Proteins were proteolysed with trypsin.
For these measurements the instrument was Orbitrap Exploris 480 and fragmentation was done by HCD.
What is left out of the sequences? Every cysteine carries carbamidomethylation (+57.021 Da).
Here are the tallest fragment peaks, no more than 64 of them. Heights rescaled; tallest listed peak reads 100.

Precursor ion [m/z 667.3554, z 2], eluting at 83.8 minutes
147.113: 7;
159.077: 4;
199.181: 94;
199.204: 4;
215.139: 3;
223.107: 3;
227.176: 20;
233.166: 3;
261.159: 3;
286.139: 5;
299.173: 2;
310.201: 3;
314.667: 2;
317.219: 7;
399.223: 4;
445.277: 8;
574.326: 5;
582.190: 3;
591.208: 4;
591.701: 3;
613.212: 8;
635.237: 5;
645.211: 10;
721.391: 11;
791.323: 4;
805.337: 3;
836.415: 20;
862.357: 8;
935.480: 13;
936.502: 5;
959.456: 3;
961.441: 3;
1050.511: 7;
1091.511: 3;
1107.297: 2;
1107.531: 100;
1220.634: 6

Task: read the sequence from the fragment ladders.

Converting the precursor at m/z 667.3554 (2+) to neutral mass gives 1332.696 Da.

y ions read from the C-terminal end; the starting point is water plus a proton (19.018):
y1 147.113: +128.095 = K
y3 317.219: +170.106 = a gap consistent with A + V, or G + L/I
y4 445.277: +128.058 = Q
y5 574.326: +129.049 = E
y6 721.391: +147.065 = F
y7 836.415: +115.024 = D
y8 935.480: +99.065 = V
y9 1050.511: +115.031 = D
y10 1107.531: +57.020 = G
MH+ exceeds the last y ion by 226.17, corresponding to a mass that would fit L/I + L/I

Start at 1.007 (a proton) and follow the b series from the N-terminus:
b2 227.176: +226.169 = a mass that would fit L/I + L/I
b4 399.223: +172.047 = a gap consistent with D + G

Partial sequence: [gap 226.169]GDVDFEQ[gap 170.106]K.

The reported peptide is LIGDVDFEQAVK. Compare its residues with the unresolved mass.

- LI: calculated 226.168, observed 226.169
- AV: calculated 170.106, observed 170.106
Peptide mass: 1332.693 Da (calculated).

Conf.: 99%
Peak assignments:
147.11 → y1
199.18 → a2
227.18 → b2
286.14 → int(IGD)
299.17 → int(QAV)
317.22 → y3
399.22 → b4
445.28 → y4
574.33 → y5
721.39 → y6
836.42 → y7
935.48 → y8
1050.51 → y9
1107.53 → y10